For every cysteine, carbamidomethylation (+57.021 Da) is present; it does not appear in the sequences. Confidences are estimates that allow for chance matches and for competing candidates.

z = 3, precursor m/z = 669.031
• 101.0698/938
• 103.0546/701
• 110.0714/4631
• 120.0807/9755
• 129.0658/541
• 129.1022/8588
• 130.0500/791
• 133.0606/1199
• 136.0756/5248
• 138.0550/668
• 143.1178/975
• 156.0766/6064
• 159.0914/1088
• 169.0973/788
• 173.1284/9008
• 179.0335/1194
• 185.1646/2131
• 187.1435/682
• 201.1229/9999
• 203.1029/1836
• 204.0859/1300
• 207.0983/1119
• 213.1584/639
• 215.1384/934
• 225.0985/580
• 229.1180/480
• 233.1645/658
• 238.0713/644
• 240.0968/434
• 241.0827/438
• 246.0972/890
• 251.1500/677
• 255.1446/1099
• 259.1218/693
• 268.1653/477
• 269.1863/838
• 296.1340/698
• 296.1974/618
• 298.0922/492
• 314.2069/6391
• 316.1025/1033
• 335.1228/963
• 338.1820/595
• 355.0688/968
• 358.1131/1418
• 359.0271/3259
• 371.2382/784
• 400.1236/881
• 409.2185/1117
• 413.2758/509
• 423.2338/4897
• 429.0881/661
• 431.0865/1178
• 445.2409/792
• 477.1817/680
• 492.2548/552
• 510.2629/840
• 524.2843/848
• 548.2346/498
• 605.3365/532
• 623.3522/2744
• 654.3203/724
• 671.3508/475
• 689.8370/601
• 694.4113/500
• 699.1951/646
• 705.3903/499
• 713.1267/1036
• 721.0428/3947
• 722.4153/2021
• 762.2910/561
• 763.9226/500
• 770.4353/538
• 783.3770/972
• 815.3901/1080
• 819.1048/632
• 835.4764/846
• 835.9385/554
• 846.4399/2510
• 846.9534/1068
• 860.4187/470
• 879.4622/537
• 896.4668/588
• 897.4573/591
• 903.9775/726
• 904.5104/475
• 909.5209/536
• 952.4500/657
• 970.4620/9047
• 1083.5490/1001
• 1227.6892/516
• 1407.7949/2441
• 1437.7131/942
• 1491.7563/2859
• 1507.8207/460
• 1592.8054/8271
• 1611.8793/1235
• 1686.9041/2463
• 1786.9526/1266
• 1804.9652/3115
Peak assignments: 156.0766 -> y1+ +H; 255.1446 -> y2+ +V; 423.2338 -> y4+ +PA; 524.2843 -> y5+ +T; 671.3508 -> y6+ +F; 970.4620 -> y9+ +PSD; 1083.5490 -> y10+ +L; 654.3203 -> y12++ +SH; 689.8370 -> y13++ +A; 1491.7563 -> y14+ +L; 1592.8054 -> y15+ +T; 846.4399 -> y16++ +V; 1804.9652 -> y17+ +L; 201.1229 -> b2+ +SL; 314.2069 -> b3+ +L; 413.2758 -> b4+ +V; 952.4500 -> y9-H2O+; 1786.9526 -> y17-H2O+; 296.1974 -> b3-H2O+; 173.1284 -> a2+; 169.0973 -> int(PA); 185.1646 -> int(LV-CO); 187.1435 -> int(TL-CO); 213.1584 -> int(LV); 215.1384 -> int(TL); 225.0985 -> int(SH); 251.1500 -> int(HL); 268.1653 -> int(PAV); 296.1340 -> int(ASH); 338.1820 -> int(SHL); 409.2185 -> int(LASH); 548.2346 -> int(PSDFT); 110.0714 -> imm H; 120.0807 -> imm F
Rank 1: SLLVTLASHLPSDFTPAVH
Chance of being right: 99%
Alternative assignments: none found
PTMs: none | Molecular formula: C92H145N23O27 | Calculated monoisotopic mass: 2004.0680 Da | Intensity explained: 55% | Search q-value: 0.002 | Protein: Hemoglobin subunit alpha (HBA, P01966) | Protein positions: 105-123 | Organism: Bos taurus | Measured neutral mass: 2004.071 Da | Order not shown by the fragments: S1-L2, S8-H9, P11-D13, P16-A17

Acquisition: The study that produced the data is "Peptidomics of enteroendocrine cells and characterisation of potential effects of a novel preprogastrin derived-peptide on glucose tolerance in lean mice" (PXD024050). Derived from Mus musculus. No protease digestion was performed before the peptides were measured. Which instrument? Q Exactive.